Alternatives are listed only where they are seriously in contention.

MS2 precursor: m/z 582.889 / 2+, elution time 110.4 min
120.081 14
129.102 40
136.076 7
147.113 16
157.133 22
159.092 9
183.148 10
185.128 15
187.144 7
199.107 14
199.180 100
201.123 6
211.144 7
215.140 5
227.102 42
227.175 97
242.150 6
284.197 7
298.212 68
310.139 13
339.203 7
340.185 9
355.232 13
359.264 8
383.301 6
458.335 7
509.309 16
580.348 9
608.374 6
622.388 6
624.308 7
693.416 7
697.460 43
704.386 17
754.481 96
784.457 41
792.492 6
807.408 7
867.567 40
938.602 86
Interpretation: LLALGPAAVLVK
ID confidence: high, 99%
Other possibilities: n/a
Modifications: none; Share of listed intensity explained: 71%; Bond coverage: 7 of 11
Ions assigned:
  199.180 a2
  227.175 b2
  754.481 y8
  938.602 y10
  298.212 b3
  697.460 y7
  129.102 y1-H2O
  867.567 y9
  157.133 int. LA-CO
  147.113 y1
  185.128 int. LA
  355.232 int. LALG
  359.264 y3
  339.203 int. ALGP
  458.335 y4
  284.197 int. AVL
  242.150 int. ALG

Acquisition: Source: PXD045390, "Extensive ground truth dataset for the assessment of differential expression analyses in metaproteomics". Digestion protease: trypsin. The spectra come from Orbitrap Exploris 480, and fragmentation was by HCD.